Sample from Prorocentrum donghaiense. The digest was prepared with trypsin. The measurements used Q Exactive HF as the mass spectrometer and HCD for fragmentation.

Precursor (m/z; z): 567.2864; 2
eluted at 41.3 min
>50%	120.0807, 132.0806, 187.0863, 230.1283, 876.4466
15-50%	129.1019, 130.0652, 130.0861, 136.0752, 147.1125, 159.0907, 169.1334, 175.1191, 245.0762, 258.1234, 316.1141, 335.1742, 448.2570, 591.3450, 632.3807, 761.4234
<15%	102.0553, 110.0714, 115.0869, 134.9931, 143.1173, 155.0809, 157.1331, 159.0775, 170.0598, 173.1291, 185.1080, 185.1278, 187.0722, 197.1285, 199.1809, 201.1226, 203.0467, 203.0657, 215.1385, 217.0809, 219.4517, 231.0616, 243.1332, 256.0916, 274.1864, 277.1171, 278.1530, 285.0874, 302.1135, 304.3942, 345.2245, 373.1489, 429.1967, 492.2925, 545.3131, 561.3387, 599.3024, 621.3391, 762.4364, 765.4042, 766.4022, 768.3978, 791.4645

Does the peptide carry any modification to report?
No, none.

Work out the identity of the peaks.
147.1125 [y1 +K], 278.1530 [y2 +M], 335.1742 [y3 +G], 448.2570 [y4 +L], 561.3387 [y5 +L], 632.3807 [y6 +A], 761.4234 [y7 +E], 876.4466 [y8 +D], 258.1234 [b2 +AW], 373.1489 [b3 +D], 129.1019 [y1-H2O], 130.0861 [y1-NH3], 230.1283 [a2], 316.1141 [internal DEA], 429.1967 [internal DEAL], 102.0553 [immonium E], 159.0907 [immonium W]

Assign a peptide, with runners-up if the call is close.
1. AWDEALLGMK, 0.99

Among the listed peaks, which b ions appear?
b2 and b3.

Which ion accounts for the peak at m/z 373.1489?
The signal at m/z 373.1489 corresponds to b3, namely the first 3 residues (AWD), charge 1+.

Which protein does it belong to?
peptidylprolyl isomerase (PCOR1329_LOCUS65977, A0ABN9WFJ5, Prorocentrum cordatum), residues 101 to 110.

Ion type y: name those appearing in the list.
y1, y2, y3, y4, y5, y6, y7 and y8.